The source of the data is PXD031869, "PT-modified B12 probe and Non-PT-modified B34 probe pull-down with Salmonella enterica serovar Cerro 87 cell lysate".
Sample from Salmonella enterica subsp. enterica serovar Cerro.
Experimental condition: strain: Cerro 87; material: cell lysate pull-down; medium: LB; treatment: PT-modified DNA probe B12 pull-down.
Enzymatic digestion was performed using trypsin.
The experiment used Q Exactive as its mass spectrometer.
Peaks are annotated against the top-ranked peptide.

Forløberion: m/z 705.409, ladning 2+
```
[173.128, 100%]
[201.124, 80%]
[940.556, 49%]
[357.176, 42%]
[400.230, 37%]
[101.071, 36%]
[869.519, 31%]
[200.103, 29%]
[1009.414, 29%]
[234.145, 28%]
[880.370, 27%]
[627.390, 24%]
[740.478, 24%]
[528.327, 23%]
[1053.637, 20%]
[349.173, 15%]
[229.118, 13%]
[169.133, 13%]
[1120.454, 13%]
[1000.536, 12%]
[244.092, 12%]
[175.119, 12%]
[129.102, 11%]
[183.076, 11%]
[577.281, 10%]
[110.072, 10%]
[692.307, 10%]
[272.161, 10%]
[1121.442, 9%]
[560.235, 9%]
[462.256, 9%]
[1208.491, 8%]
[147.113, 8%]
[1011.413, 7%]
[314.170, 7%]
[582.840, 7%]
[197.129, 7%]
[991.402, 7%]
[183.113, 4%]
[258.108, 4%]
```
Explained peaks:
* 101.071 = imm. Q
* 175.119 = y1
* 201.124 = a2
* 229.118 = b2
* 244.092 = internal-DQ
* 314.170 = internal-LAE
* 357.176 = b3
* 400.230 = y3
* 528.327 = y4
* 582.840 = y10-NH3++
* 627.390 = y5
* 740.478 = y6
* 869.519 = y7
* 940.556 = y8
* 1053.637 = y9
Best match: LDQLAEIVKPQR (99%)
Calculated mass: 1408.8038 Da
Backbone bonds with an ion: 9 of 11
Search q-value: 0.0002
Taxon: Salmonella enterica
Order not shown by the fragments: L1-D2, P10-Q11
Probably mixed in: SLAQEGMDDLDSK, charge 2, m/z 704.82; its peaks: y1 147.113, y2 234.145, b3 272.161, y3 349.173, y4 462.256, y5 577.281, y6 692.307, y8 880.370, y9 1009.414